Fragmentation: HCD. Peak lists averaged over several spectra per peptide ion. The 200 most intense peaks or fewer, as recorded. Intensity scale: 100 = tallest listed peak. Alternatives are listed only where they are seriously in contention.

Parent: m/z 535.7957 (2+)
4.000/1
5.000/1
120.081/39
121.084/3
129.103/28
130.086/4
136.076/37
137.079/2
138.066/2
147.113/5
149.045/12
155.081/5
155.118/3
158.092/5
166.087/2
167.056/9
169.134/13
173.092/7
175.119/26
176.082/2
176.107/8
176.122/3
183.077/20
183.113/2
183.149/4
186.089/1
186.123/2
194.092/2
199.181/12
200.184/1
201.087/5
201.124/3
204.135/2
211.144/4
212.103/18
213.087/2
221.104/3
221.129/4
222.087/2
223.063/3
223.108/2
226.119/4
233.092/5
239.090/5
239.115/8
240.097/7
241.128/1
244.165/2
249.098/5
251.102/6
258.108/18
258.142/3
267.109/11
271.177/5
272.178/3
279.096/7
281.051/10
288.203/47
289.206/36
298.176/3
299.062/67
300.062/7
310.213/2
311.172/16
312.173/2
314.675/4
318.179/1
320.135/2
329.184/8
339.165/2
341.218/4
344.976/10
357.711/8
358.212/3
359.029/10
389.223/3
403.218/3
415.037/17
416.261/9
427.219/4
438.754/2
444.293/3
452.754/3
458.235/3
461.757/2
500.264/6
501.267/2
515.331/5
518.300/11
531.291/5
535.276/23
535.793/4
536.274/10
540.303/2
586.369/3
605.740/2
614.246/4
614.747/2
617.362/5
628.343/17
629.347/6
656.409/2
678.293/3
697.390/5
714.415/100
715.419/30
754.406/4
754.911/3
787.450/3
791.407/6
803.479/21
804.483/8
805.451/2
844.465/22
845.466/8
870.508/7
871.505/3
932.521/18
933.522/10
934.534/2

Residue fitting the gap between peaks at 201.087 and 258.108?
Spacing 57.021 -> glycine (G), residue mass 57.021.

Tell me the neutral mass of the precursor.
The value is 1069.577 Da, the product of (m/z − 1.00728) and 2.

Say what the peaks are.
- y1-NH3, 158.092
- a2, 173.092
- y1, 175.119
- y1 isotope, 176.122
- b2-H2O, 183.077
- b2, 201.087
- b3-H2O, 240.097
- b3, 258.108
- y2-NH3, 271.177
- y2, 288.203
- int PVT, 298.176
- b4-H2O, 339.165
- y6++, 357.711
- y6++ isotope, 358.212
- int PVTE, 427.219
- parent++, 535.793
- int PVTEL, 540.303
- y5, 617.362
- y6-NH3, 697.390
- y6, 714.415
- y6 isotope, 715.419
- y8, 870.508
- y8 isotope, 871.505

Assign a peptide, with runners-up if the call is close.
EAGVPVTELR
Assignment confidence: 99%
Close rivals: nothing close

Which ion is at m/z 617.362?
Peak at m/z 617.362, assigned y5: the last 5 residues (VTELR), charge 1+.

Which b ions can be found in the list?
b2 and b3.